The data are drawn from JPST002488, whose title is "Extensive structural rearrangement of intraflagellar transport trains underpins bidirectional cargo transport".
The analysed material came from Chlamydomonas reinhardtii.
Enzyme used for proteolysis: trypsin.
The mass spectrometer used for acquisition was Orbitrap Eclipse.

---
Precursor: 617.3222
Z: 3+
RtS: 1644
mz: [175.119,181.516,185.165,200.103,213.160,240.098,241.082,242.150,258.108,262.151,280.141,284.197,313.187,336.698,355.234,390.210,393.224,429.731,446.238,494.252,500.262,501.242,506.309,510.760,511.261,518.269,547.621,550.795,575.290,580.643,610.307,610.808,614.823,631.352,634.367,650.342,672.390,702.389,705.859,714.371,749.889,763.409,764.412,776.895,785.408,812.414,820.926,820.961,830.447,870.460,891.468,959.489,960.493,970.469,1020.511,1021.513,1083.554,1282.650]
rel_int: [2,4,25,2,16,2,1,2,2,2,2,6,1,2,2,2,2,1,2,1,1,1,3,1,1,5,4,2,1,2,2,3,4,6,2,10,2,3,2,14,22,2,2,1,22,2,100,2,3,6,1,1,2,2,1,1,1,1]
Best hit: AAHLLQEQEQALQQSR
Certainty: 90%
Elemental formula: C77H128N26O27
Theoretical neutral mass: 1848.9442 Da
Mass error: +0.3 ppm
Matched intensity: 14%
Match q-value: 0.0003
Organism: Chlamydomonas reinhardtii
Measured neutral mass: 1848.945 Da
Identified fragments:
| m/z | ion |
|---|---|
| 175.119 | y(1) |
| 262.151 | y(2) |
| 390.210 | y(3) |
| 518.269 | y(4) |
| 631.352 | y(5) |
| 702.389 | y(6) |
| 830.447 | y(7) |
| 959.489 | y(8) |
| 280.141 | b(3) |
| 393.224 | b(4) |
| 506.309 | b(5) |
| 634.367 | b(6) |
| 763.409 | b(7) |
| 891.468 | b(8) |
| 446.238 | b(8)++ |
| 1020.511 | b(9) |
| 510.760 | b(9)++ |
| 610.307 | b(11)++ |
| 500.262 | y(4)-H2O |
| 501.242 | y(4)-NH3 |
| 511.261 | b(9)++ isotope |